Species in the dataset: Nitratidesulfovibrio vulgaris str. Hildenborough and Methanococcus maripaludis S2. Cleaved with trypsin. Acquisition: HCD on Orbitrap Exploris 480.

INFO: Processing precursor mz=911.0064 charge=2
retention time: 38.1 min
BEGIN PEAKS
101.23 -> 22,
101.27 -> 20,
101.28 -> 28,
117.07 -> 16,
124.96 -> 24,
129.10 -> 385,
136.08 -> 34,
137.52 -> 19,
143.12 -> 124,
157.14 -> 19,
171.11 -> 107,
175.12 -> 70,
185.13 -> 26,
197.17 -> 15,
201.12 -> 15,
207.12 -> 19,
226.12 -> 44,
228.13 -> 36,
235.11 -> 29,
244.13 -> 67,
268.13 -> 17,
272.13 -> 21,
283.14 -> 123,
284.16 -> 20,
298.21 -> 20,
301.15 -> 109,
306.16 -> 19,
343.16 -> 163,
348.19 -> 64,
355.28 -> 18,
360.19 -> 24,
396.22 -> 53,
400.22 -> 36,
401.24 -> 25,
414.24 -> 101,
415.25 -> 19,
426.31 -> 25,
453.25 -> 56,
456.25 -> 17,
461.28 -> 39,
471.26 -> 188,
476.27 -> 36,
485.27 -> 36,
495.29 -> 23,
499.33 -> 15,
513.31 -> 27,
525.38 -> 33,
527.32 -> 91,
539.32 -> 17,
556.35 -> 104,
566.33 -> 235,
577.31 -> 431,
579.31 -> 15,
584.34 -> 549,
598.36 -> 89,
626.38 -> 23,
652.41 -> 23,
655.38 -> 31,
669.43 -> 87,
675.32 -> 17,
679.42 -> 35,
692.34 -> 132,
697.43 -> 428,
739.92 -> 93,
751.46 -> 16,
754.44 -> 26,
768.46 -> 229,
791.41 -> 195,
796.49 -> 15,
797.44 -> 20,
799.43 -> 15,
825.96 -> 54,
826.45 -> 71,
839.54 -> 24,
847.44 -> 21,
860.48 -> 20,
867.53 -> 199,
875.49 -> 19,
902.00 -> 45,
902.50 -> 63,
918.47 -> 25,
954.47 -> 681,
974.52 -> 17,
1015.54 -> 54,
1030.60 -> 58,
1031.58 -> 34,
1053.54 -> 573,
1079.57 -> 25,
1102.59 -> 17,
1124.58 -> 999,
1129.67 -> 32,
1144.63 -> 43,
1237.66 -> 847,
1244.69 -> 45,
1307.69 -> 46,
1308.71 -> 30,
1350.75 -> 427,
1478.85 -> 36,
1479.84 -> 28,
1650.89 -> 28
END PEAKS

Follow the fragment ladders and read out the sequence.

The precursor appears at m/z 911.0064 with charge 2+; its neutral mass is 1819.998 Da.

y ladder (C-terminus first), start = water + proton (19.018):
y1 175.12: +156.10 = R
y2 306.16: +131.04 = M
y4 476.27: +170.11 = a gap that fits A + V, or G + L/I (order open)
y5 577.31: +101.04 = T
y6 692.34: +115.03 = D
y7 791.41: +99.07 = V
y8 954.47: +163.06 = Y
y9 1053.54: +99.07 = V
y10 1124.58: +71.04 = A
y11 1237.66: +113.08 = L/I
y12 1350.75: +113.09 = L/I
y13 1478.85: +128.10 = K
y15 1650.89: +172.04 = a gap that fits D + G (order open)
Step from the final y ion to the whole peptide (MH+): 170.12 = a gap that fits A + V, or G + L/I (order open)

Reading from the N-terminal end, the b series starts at a proton (1.007):
b2 171.11: +170.10 = a gap that fits A + V, or G + L/I (order open)
b3 228.13: +57.02 = G
b4 343.16: +115.03 = D
b5 471.26: +128.10 = K
b6 584.34: +113.08 = L/I
b7 697.43: +113.09 = L/I
b8 768.46: +71.03 = A
b9 867.53: +99.07 = V
b10 1030.60: +163.07 = Y
b11 1129.67: +99.07 = V
b12 1244.69: +115.02 = D

These steps get as far as [170.10 Da]GDKLLAVYVDT[170.11 Da]MR, leaving the gaps open. L is written for L/I.

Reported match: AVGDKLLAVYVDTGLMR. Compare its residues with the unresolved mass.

170.10 Da is AV, whose residues add up to 170.106.
170.11 Da is GL, whose residues add up to 170.106.
Its calculated mass is 1819.987 Da, and the precursor gives 1819.998.

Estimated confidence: 99%
Peak annotations: 175.12: y1+ +R, 306.16: y2+ +M, 476.27: y4+ +GL, 577.31: y5+ +T, 692.34: y6+ +D, 791.41: y7+ +V, 954.47: y8+ +Y, 1053.54: y9+ +V, 1124.58: y10+ +A, 1237.66: y11+ +L, 1350.75: y12+ +L, 1478.85: y13+ +K, 739.92: y13++, 797.44: y14++ +D, 1650.89: y15+ +G, 875.49: y16++ +V, 171.11: b2+ +AV, 228.13: b3+ +G, 343.16: b4+ +D, 471.26: b5+ +K, 584.34: b6+ +L, 697.43: b7+ +L, 768.46: b8+ +A, 867.53: b9+ +V, 1030.60: b10+ +Y, 1129.67: b11+ +V, 1244.69: b12+ +D, 401.24: y3-H2O+, 675.32: y6-NH3+, 453.25: b5-H2O+, 566.33: b6-H2O+, 679.42: b7-H2O+, 143.12: a2+, 556.35: a6+, 669.43: a7+, 839.54: a9+, 902.00: prec-H2O++, 902.50: prec-NH3++, 157.14: LA-CO internal, 185.13: LA internal, 244.13: DK internal, 272.13: VGD internal, 298.21: LLA internal, 301.15: GDK internal, 400.22: VGDK internal, 414.24: GDKL internal, 426.31: KLLA internal, 136.08: imm Y